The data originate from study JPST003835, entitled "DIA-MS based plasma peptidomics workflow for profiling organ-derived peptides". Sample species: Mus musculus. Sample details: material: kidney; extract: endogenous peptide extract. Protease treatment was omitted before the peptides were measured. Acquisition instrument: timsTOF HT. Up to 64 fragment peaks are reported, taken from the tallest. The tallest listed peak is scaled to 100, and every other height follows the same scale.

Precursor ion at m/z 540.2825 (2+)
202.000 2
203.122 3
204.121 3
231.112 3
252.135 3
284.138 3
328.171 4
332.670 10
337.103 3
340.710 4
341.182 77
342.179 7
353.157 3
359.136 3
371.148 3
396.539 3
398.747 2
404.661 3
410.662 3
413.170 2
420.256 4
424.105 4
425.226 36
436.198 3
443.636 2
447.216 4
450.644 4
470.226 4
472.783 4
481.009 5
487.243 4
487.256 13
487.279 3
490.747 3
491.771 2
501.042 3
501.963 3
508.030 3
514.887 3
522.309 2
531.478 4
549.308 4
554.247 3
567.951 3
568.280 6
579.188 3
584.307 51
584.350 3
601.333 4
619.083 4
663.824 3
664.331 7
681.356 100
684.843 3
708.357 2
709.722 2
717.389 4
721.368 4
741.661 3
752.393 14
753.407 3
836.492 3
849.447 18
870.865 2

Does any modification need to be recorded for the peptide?
No, there is none to report.

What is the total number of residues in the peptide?
Its length is 10 residues.

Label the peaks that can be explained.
[(487.256, "y4"), (584.307, "y5"), (681.356, "y6"), (341.182, "y6++"), (752.393, "y7"), (849.447, "y8"), (425.226, "y8++"), (490.747, "y9++"), (328.171, "b3"), (470.226, "y4-NH3"), (284.138, "y5-NH3++"), (664.331, "y6-NH3"), (332.670, "y6-NH3++"), (203.122, "a2")]

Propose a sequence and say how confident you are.
VMPAPPPKEN
Reliability: secure, 99%
Alternative assignments: nothing close